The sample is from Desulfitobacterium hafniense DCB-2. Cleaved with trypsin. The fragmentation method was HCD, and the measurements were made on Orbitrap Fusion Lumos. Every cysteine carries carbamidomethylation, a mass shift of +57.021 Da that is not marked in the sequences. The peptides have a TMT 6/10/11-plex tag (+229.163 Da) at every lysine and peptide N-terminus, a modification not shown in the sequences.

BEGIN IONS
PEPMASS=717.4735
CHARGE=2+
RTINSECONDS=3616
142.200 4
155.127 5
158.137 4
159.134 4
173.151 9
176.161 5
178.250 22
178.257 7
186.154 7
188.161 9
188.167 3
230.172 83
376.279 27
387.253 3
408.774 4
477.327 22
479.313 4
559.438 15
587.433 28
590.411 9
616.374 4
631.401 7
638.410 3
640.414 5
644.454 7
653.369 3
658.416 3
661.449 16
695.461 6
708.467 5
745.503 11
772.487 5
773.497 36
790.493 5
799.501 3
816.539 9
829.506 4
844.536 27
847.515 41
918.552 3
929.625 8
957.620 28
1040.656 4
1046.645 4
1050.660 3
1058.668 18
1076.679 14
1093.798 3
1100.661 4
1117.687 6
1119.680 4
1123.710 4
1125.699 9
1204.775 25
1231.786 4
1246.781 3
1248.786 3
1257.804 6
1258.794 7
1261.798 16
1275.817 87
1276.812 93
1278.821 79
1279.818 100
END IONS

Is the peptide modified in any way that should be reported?
No reportable modification.

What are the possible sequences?
KGEALTK, probability 99%

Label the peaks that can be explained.
  230.172 cleaved tag
  376.279 y1+
  477.327 y2+
  479.313 b5++
  559.438 a1+
  587.433 b1+
  590.411 y3+
  644.454 b2+
  661.449 y4+
  708.467 prec-H2O++
  745.503 a3+
  772.487 y5-H2O+
  773.497 b3+
  790.493 y5+
  816.539 a4+
  829.506 y6-H2O+
  844.536 b4+
  847.515 y6+
  929.625 a5+
  957.620 b5+
  1040.656 b6-H2O+
  1058.668 b6+

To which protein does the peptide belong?
Pyrimidine-nucleoside phosphorylase (Dhaf_3447, B8FPN3), residues 12 to 18.